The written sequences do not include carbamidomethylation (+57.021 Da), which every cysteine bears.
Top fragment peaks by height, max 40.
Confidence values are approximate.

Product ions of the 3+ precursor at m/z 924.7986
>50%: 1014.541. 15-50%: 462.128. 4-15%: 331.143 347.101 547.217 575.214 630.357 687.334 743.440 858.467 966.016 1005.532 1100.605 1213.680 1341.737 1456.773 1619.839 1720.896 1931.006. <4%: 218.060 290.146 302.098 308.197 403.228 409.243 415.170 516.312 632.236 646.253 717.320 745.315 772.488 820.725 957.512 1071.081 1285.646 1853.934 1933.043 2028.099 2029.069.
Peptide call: AVCGEDLPPLTYDQLK[GG]DLNLLDR (prob. 0.99)
Cleavages seen: 16 of 22
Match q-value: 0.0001
Protein match: Lanosterol 14-alpha demethylase (Cyp51a1, Q8K0C4)
Protein's organism: Mus musculus
Measured neutral mass: 2771.374 Da
Residues whose order the peaks leave open: A1-C3, G4-D6, P9-L10, D22-R23
Peak identities: [(218.060, "internal-CG"), (290.146, "y2"), (302.098, "internal-GED"), (308.197, "internal-LPP"), (331.143, "b3"), (347.101, "internal-CGE"), (403.228, "y3"), (409.243, "internal-PPLT"), (462.128, "internal-CGED"), (516.312, "y4"), (630.357, "y5"), (632.236, "b6"), (687.334, "internal-PPLTYD"), (717.320, "a7"), (743.440, "y6"), (745.315, "b7"), (858.467, "y7"), (966.016, "y15++"), (1005.532, "y16-H2O++"), (1014.541, "y16++"), (1071.081, "y17++"), (1100.605, "y8"), (1213.680, "y9"), (1341.737, "y10"), (1456.773, "y11"), (1619.839, "y12"), (1720.896, "y13"), (1931.006, "y15")]

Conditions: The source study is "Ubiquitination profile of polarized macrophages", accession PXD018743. The material is from Mus musculus. The sample: material: macrophages; treatment: interleukin-4; extract: K-ε-GG ubiquitin remnant peptide enrichment. The digestion used trypsin. Acquisition details: instrument Q Exactive, fragmentation HCD.